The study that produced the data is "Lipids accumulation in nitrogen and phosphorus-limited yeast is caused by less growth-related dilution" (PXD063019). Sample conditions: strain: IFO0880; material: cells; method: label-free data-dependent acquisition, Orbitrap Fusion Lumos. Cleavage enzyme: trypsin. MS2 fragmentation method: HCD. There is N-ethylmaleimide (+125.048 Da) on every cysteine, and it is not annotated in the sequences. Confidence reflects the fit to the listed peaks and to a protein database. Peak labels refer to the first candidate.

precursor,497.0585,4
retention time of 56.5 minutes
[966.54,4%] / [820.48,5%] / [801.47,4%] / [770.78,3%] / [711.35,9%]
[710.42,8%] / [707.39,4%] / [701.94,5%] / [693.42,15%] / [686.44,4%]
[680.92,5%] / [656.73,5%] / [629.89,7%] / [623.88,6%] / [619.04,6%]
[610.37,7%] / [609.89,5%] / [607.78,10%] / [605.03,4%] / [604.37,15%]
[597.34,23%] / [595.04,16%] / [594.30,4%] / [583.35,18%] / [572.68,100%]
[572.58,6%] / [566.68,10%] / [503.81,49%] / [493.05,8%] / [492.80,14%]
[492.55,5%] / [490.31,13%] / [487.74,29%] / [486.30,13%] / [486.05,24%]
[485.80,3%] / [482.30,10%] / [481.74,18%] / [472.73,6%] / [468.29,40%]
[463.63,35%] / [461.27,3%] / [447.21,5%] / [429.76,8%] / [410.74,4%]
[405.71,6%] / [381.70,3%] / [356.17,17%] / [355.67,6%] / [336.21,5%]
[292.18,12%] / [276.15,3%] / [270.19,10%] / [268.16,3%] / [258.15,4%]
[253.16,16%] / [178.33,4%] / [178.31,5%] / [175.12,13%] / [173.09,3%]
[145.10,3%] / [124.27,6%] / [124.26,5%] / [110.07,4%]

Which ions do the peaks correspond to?
175.12 (y1 +R); 486.30 (y4 +PTI); 583.35 (y5 +P); 292.18 (y5 2+); 503.81 (y9 2+); 336.21 (y9 3+); 463.63 (y12 3+ +LLR); 572.68 (y15 3+ +PTE); 429.76 (y15 4+); 270.19 (b2 +LR); 468.29 (b4 +PT); 597.34 (b5 +E); 710.42 (b6 +L); 490.31 (b8 2+ +LR); 623.88 (b11 2+ +PAV); 701.94 (b12 2+ +R); 566.68 (b15 3+ +PPT); 604.37 (b16 3+ +I); 629.89 (y11-NH3 2+); 801.47 (y14-NH3 2+); 253.16 (b2-NH3); 693.42 (b12-NH3 2+); 492.55 (precursor-H2O 4+); 492.80 (precursor-NH3 4+); 268.16 (int PAV); 493.05 (precursor-NH3 4+ 13C)

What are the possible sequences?
LRPTELLRPAVRPPTIR
Probability: 0.99
Other contenders: n/a